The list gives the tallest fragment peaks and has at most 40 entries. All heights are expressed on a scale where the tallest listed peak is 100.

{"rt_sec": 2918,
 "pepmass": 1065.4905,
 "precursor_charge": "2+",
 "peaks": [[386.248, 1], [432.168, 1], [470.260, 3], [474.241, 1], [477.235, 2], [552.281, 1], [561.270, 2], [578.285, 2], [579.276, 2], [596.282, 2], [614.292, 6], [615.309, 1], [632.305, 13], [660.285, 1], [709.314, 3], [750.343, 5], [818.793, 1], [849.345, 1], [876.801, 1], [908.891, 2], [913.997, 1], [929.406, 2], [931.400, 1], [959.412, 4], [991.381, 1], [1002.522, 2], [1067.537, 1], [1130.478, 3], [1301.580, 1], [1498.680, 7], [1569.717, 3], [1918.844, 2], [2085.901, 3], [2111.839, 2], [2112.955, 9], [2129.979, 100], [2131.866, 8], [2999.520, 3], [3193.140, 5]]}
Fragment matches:
| m/z | ion |
|---|---|
| 2129.979 | prec |
| 632.305 | b6 |
| 1498.680 | y14 |
| 614.292 | b6-H2O |
| 959.412 | y18++ |
| 1569.717 | y15 |
| 1130.478 | y10 |
| 709.314 | y6 |
| 929.406 | y8 |
| 561.270 | b5 |
| 578.285 | y5 |
| 477.235 | y4 |
| 908.891 | y17++ |
| 432.168 | int(TNTD) |
| 474.241 | b4 |
Putative IDs:
1. LVTC[Carbamidomethyl]SAPTGISNGYMTNTDK (99%)
Mods: carbamidomethylation on C4
Share of listed intensity explained: 72%
Bond coverage: 10 of 19
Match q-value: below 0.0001
Stretches of unproven order: L1-V2, P7-I10, S11-N12, G13-Y14, N17-K20

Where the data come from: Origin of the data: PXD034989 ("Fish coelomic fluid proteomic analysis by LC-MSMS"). Protein digestion was performed with trypsin. Spectrometer: timsTOF Pro.